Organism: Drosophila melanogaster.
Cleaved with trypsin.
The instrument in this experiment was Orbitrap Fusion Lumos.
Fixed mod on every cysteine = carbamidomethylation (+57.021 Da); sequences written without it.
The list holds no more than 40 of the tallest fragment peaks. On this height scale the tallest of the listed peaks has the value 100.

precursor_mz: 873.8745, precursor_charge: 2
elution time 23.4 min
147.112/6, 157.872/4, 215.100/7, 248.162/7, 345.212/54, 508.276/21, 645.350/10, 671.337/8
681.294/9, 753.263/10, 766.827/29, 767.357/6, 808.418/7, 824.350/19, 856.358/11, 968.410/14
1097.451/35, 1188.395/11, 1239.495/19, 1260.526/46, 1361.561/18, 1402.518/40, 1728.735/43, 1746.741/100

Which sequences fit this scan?
VDGNTYECHYYPTK
Certainty: 0.99

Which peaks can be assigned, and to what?
147.112 is y1; 215.100 is b2; 248.162 is y2; 345.212 is y3; 508.276 is y4; 671.337 is y5; 681.294 is y10²⁺; 766.827 is y12²⁺; 824.350 is y13²⁺; 1097.451 is y8; 1239.495 is b10; 1260.526 is y9; 1361.561 is y10; 1402.518 is b11; 1746.741 is prec

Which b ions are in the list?
b2, b10 and b11.